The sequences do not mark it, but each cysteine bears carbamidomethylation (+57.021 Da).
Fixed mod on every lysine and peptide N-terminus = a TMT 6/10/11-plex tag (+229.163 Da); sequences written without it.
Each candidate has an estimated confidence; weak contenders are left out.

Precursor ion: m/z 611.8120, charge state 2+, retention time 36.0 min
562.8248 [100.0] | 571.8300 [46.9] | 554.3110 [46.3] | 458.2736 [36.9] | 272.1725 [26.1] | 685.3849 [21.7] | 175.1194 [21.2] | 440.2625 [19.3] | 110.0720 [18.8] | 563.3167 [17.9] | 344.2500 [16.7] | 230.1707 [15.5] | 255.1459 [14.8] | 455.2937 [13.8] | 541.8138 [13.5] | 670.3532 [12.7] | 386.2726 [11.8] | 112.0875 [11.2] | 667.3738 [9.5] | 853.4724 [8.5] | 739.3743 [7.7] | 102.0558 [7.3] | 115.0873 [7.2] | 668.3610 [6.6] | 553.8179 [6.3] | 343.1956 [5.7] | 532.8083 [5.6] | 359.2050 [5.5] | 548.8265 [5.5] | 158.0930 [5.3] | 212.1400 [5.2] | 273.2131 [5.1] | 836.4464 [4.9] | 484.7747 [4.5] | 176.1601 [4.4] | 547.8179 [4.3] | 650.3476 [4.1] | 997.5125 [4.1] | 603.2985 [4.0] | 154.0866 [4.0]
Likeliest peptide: RS[Phospho]PDVSPR - likely, 75% or RSPDVS[Phospho]PR - long shot, 25%
The site of the modification is ambiguous.
Taxon: Mus musculus
Ions assigned, taking the likeliest candidate:
562.8248 [100.0] parent-H3PO4++ | 571.8300 [46.9] ? | 554.3110 [46.3] ? | 458.2736 [36.9] y4+ | 272.1725 [26.1] y2+ | 685.3849 [21.7] ? | 175.1194 [21.2] y1+ | 440.2625 [19.3] y4-H2O+ | 110.0720 [18.8] ? | 563.3167 [17.9] ? | 344.2500 [16.7] ? | 230.1707 [15.5] intact tag | 255.1459 [14.8] y2-NH3+ | 455.2937 [13.8] b2-H3PO4+ | 541.8138 [13.5] ? | 670.3532 [12.7] y6+ | 386.2726 [11.8] b1+ | 112.0875 [11.2] immonium R-NH3 | 667.3738 [9.5] b4-H3PO4+ | 853.4724 [8.5] b6-H3PO4+ | 739.3743 [7.7] y7-H3PO4+ | 102.0558 [7.3] ? | 115.0873 [7.2] ? | 668.3610 [6.6] ? | 553.8179 [6.3] ? | 343.1956 [5.7] ? | 532.8083 [5.6] ? | 359.2050 [5.5] y3+ | 548.8265 [5.5] ? | 158.0930 [5.3] y1-NH3+ | 212.1400 [5.2] ? | 273.2131 [5.1] ? | 836.4464 [4.9] ? | 484.7747 [4.5] ? | 176.1601 [4.4] ? | 547.8179 [4.3] ? | 650.3476 [4.1] ? | 997.5125 [4.1] ? | 603.2985 [4.0] parent-NH3++ | 154.0866 [4.0] ?

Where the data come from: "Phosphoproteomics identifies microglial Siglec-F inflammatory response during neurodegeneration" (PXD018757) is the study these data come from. Derived from Mus musculus. Conditions of this sample: method: TMT labelled, phosphopeptide enrichment, LC-MS/MS. Proteolytic enzyme: trypsin. Fragmentation: HCD.